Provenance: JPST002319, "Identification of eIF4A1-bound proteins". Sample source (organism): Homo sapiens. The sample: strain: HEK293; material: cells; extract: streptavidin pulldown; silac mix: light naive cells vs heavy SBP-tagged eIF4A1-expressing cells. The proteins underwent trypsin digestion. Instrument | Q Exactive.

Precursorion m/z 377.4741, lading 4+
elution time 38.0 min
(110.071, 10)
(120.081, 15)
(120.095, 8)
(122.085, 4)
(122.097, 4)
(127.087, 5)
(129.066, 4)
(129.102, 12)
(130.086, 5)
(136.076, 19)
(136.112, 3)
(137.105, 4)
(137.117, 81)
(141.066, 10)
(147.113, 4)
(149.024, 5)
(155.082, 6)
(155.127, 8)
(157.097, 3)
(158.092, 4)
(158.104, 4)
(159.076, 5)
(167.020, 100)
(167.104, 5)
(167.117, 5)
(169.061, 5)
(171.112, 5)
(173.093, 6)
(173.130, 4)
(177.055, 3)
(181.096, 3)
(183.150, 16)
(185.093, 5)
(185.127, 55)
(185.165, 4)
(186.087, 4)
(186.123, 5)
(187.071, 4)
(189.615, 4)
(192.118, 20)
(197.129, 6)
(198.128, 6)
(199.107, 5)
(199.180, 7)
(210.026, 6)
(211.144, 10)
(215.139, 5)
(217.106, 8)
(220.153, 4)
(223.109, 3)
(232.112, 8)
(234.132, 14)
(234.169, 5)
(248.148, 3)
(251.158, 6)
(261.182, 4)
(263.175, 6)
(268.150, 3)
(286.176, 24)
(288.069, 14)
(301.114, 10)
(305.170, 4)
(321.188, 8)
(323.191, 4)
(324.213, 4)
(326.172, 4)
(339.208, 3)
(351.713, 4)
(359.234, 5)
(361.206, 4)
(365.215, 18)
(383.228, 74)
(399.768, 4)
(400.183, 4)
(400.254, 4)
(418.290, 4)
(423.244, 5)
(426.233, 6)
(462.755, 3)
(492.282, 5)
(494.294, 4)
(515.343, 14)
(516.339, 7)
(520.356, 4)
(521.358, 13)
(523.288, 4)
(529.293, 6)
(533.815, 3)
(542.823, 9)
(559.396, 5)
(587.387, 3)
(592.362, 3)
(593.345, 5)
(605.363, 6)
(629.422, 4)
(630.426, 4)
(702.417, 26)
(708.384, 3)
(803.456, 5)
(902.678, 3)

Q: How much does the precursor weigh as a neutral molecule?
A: 1505.867 Da = 4 × (m/z − 1.00728).

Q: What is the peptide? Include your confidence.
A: ANK[+8.0142]TPLR[+10.0083]PLDPTR[+10.0083] (confident, 99%)

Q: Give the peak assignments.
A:
a2	158.092
y1-H2O	167.117
b2-NH3	169.061
y1	185.127
b2	186.087
y3++	192.118
y2	286.176
b3-NH3	305.170
int(PLD)	326.172
y3-H2O	365.215
y3	383.228
b4	423.244
int(R[+10.0083]PLD)	492.282
y8++	494.294
y9-H2O++	533.815
y9++	542.823
int(PLR[+10.0083]PL)	587.387
y10++	593.345
int(PLR[+10.0083]PLD)	702.417

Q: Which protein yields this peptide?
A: Eukaryotic translation initiation factor 4 gamma 1 (EIF4G1, Q04637), residues 644 to 656.

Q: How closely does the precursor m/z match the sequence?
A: The error is 0.0 ppm, given a calculated m/z of 377.4741.

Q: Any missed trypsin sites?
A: Zero.